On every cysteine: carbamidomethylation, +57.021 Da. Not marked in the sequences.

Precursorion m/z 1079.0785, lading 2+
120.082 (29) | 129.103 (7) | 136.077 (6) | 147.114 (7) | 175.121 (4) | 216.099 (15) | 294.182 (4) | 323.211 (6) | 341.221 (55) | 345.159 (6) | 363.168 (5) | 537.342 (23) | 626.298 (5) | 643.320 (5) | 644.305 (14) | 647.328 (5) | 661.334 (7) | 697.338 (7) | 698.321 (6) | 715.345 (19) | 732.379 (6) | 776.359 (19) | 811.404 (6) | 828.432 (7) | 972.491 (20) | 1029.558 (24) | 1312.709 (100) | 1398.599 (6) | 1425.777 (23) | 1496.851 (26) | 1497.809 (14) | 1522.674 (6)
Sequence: NTFANLALPLFSMAEPVPPK
P(correct): 0.90
Other candidates: none
Modifications: none | Molecular formula: C101H157N23O27S | Precursor error: +3.9 ppm | Explained intensity: 70% | Precursor neutral mass: 2156.142 Da
Fragment assignments:
m/z 147.114: y1
m/z 341.221: y3
m/z 537.342: y5
m/z 1312.709: y12
m/z 1425.777: y13
m/z 216.099: b2
m/z 363.168: b3
m/z 661.334: b6
m/z 732.379: b7
m/z 129.103: y1-H2O
m/z 323.211: y3-H2O
m/z 345.159: b3-H2O
m/z 643.320: b6-H2O
m/z 644.305: b6-NH3
m/z 715.345: b7-NH3
m/z 828.432: b8-NH3
m/z 294.182: int. PVP
m/z 647.328: int. PLFSMA
m/z 120.082: imm. F

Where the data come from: The sample is from Arabidopsis thaliana. Sample details: strain: Col-0; genotype: wild type; material: seedlings (cotyledons); treatment: lincomycin; time: 6 days after sowing; extract: soluble protein fraction. Proteolysis: trypsin. Which instrument? Q Exactive.